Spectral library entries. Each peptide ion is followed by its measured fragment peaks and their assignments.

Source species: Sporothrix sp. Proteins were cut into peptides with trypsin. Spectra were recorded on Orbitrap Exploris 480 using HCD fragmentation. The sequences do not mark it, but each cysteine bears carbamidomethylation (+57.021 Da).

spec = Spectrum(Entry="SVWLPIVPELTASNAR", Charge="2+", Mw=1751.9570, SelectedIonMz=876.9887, masses=np.array([120.081, 129.102, 130.065, 136.076, 140.858, 140.969, 147.113, 159.092, 159.112, 175.119, 183.149, 185.165, 187.087, 187.108, 211.144, 212.104, 213.160, 244.130, 245.111, 272.176, 300.171, 310.213, 328.166, 373.187, 479.751, 486.272, 583.327, 619.318, 732.402, 833.466, 859.456, 941.472, 958.496, 1057.565, 1170.653, 1212.703, 1250.679, 1267.702, 1283.735, 1380.785]), heights=np.array([5, 5, 2, 4, 5, 3, 3, 83, 7, 5, 13, 4, 6, 10, 22, 3, 4, 3, 3, 9, 4, 10, 5, 42, 4, 8, 3, 3, 4, 2, 3, 3, 56, 10, 4, 5, 3, 100, 3, 4]), assignment=["", "", "", "", "", "", "", "Imm-W", "a2", "y1", "internal-LP-28", "internal-IV-28", "", "b2", "internal-LP", "", "internal-IV", "", "", "internal-WL-28", "internal-WL", "internal-PIV", "", "b3", "y9^2+", "b4", "b5", "y6", "y7", "y15^2+", "", "y9-17", "y9", "y10", "y11", "", "y12-17", "y12", "", "y13"])
Probability: 99%

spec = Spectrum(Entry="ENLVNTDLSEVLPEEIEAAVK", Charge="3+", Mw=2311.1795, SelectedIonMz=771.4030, masses=np.array([120.081, 129.102, 130.087, 136.076, 147.113, 187.145, 199.072, 215.139, 227.103, 230.078, 243.134, 244.093, 249.160, 277.155, 285.156, 311.173, 344.121, 356.146, 357.180, 388.257, 469.228, 473.279, 493.263, 669.310, 740.348, 743.446, 759.432, 786.363, 839.415, 859.490, 888.468, 899.438, 929.518, 970.467, 972.568, 985.521, 1083.543, 1098.590, 1115.578, 1216.642]), heights=np.array([25, 10, 9, 34, 15, 11, 9, 18, 12, 12, 19, 16, 25, 16, 10, 10, 10, 16, 12, 10, 10, 22, 43, 11, 17, 11, 11, 13, 9, 9, 12, 11, 13, 12, 10, 100, 14, 18, 16, 9]), assignment=["", "y1-18", "y1-17", "", "y1", "", "", "internal-EI-28", "internal-PE", "", "internal-EI", "b2", "", "", "", "", "", "internal-PEE", "b3", "y4", "internal-LPEE", "", "y9^2+", "internal-PEEIEA", "", "", "y7", "b7", "", "", "y8", "b8", "", "", "", "y9", "", "y10", "", ""])
Probability: 99%

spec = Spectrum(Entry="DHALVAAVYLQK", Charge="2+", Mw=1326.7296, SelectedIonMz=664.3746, masses=np.array([120.081, 129.102, 130.086, 136.076, 147.113, 157.133, 169.097, 175.119, 187.144, 199.108, 215.139, 217.135, 218.152, 225.099, 227.102, 236.066, 242.150, 245.130, 253.093, 257.161, 258.144, 324.130, 388.256, 420.728, 437.216, 536.285, 551.321, 559.273, 590.308, 653.375, 678.359, 740.342, 777.427, 792.465, 840.448, 891.540, 953.519, 1004.620, 1075.654, 1082.557]), heights=np.array([43, 47, 19, 54, 38, 13, 13, 18, 34, 19, 46, 18, 19, 19, 22, 15, 14, 15, 100, 13, 19, 72, 12, 21, 24, 12, 17, 44, 19, 12, 19, 14, 16, 18, 58, 17, 28, 14, 14, 22]), assignment=["", "y1-18", "y1-17", "Imm-Y", "y1", "", "", "", "", "", "", "", "", "a2", "", "", "internal-LQ", "", "b2", "y2-18", "y2-17", "b3", "y3", "", "b4", "b5", "y4", "", "", "", "b7", "", "b8", "y7", "", "y8", "", "y9", "y10", ""])
Probability: 99%

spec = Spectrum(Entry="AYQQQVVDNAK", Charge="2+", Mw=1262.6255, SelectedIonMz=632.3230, masses=np.array([129.066, 129.102, 130.086, 136.076, 146.092, 147.113, 175.119, 207.113, 218.151, 235.108, 239.114, 240.098, 257.124, 292.129, 315.167, 332.193, 339.166, 363.166, 368.157, 430.191, 439.225, 442.233, 447.220, 467.225, 497.748, 506.264, 546.289, 577.299, 582.750, 645.357, 740.360, 755.401, 756.388, 773.414, 883.458, 884.446, 901.475, 995.474, 1012.508, 1029.529]), heights=np.array([9, 14, 7, 83, 10, 17, 7, 100, 14, 29, 10, 23, 26, 13, 8, 26, 9, 16, 25, 7, 9, 7, 45, 10, 11, 33, 55, 9, 7, 43, 17, 7, 26, 28, 11, 31, 28, 8, 23, 12]), assignment=["", "y1-18", "y1-17", "Imm-Y", "", "y1", "", "a2", "y2", "b2", "", "", "internal-QQ", "internal-YQ", "y3-17", "y3", "", "b3", "", "y4-17", "", "y8-18^2+", "y4", "", "", "y9-18^2+", "y5", "", "", "y6", "", "y7-18", "y7-17", "y7", "y8-18", "y8-17", "y8", "", "y9-17", "y9"])
Probability: 99%

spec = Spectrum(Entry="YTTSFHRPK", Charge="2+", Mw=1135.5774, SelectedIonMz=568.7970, masses=np.array([120.081, 127.087, 129.102, 136.076, 147.113, 171.076, 185.092, 185.165, 192.102, 213.160, 237.124, 244.165, 247.108, 265.119, 294.166, 348.155, 386.217, 400.267, 427.736, 436.741, 478.760, 487.265, 537.327, 539.247, 559.791, 650.282, 667.303, 669.330, 684.394, 744.381, 766.380, 771.426, 789.414, 853.405, 854.425, 860.448, 872.474, 924.445, 938.466, 973.523]), heights=np.array([8, 9, 31, 100, 10, 11, 10, 84, 47, 49, 55, 25, 28, 26, 8, 13, 19, 21, 15, 35, 8, 32, 41, 13, 11, 8, 16, 9, 33, 8, 12, 57, 15, 22, 13, 38, 85, 49, 8, 25]), assignment=["Imm-F", "", "y1-18", "Imm-Y", "y1", "", "", "", "", "", "a2", "y2", "b2-18", "b2", "internal-HR", "b3-18", "y6^2+", "y3", "y7-18^2+", "y7^2+", "", "y8^2+", "y4", "", "parent-18^2+", "", "", "", "y5", "", "", "y6", "", "", "", "", "y7", "", "", "y8"])
Probability: 99%